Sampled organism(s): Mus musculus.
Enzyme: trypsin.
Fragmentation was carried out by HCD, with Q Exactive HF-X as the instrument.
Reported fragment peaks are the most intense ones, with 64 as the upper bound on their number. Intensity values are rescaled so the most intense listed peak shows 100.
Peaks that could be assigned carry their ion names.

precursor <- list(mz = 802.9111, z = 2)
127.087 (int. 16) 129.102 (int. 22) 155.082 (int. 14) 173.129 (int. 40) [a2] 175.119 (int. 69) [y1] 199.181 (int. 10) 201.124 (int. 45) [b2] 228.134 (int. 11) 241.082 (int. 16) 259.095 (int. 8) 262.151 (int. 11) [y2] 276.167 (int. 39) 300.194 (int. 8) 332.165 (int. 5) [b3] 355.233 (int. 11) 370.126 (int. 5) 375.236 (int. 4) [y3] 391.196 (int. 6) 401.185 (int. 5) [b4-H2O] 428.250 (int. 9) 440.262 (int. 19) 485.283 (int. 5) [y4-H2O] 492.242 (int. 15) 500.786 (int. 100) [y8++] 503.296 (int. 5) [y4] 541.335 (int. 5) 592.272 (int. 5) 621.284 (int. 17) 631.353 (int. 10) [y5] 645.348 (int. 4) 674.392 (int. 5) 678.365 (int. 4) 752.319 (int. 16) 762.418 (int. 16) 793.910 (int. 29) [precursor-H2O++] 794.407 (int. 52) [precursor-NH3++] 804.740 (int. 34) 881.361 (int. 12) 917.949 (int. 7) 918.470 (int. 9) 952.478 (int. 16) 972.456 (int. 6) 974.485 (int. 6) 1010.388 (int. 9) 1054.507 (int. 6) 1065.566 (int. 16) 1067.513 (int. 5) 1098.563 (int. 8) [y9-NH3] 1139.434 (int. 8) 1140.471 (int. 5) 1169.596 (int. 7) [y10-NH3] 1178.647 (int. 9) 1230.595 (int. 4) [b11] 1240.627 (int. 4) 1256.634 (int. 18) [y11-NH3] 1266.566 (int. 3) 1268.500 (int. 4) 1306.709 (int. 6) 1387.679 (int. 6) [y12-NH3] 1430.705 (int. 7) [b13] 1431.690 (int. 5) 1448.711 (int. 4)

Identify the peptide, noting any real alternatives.
SLMSADNVRQQLSR 99%

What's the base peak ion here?
The ion y8++ accounts for m/z 500.786: the last 8 residues (NVRQQLSR), charge 2+.